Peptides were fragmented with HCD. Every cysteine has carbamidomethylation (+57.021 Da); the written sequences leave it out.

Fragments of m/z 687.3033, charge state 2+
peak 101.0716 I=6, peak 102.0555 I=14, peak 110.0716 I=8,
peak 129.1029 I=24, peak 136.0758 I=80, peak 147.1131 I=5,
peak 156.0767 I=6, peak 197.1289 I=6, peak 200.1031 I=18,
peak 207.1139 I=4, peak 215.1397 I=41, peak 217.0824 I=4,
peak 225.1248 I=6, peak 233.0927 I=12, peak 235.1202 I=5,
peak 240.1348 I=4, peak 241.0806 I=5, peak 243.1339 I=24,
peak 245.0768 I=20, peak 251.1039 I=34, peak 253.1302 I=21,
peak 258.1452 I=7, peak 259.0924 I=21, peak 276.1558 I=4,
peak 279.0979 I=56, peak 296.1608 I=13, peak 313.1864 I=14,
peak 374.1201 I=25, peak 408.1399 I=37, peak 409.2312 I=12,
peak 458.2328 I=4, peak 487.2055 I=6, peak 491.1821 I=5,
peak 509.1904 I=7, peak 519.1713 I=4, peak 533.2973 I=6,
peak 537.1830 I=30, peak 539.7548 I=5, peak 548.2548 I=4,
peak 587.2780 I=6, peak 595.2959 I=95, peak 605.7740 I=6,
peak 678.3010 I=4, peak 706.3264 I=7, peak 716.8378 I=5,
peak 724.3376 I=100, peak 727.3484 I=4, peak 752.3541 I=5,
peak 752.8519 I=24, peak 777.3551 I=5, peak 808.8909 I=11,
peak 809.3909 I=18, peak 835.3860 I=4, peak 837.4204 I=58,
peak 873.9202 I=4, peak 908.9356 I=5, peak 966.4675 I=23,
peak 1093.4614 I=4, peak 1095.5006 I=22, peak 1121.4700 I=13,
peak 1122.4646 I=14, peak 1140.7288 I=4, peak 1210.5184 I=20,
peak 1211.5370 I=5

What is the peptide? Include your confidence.
  YDEELEGERPH (99%)

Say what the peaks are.
724.3376 [y6]; 595.2959 [y5]; 136.0758 [immonium Y]; 837.4204 [y7]; 279.0979 [b2]; 215.1397 [internal EL-28]; 408.1399 [b3]; 251.1039 [a2]; 537.1830 [b4]; 374.1201 [internal DEE]; 243.1339 [internal EL]; 966.4675 [y8]; 1095.5006 [y9]; 259.0924 [internal EE]; 253.1302 [y2]; 245.0768 [internal DE]; 1122.4646 [b9 M+1]; 102.0555 [immonium E]; 1121.4700 [b9]; 409.2312 [y3]; 110.0716 [immonium H]; 706.3264 [y6-18]; 509.1904 [a4]; 605.7740 [y10^2]; 225.1248 [internal EL-18]; 156.0767 [y1]; 487.2055 [internal DEEL]; 235.1202 [y2-18]; 241.0806 [internal EE-18]; 548.2548 [y9^2]; 678.3010 [parent-18^2]; 217.0824 [internal DE-28]; 519.1713 [b4-18]

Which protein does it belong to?
U4/U6.U5 tri-snRNP-associated protein 1 (SART1, O43290), residues 337 to 347.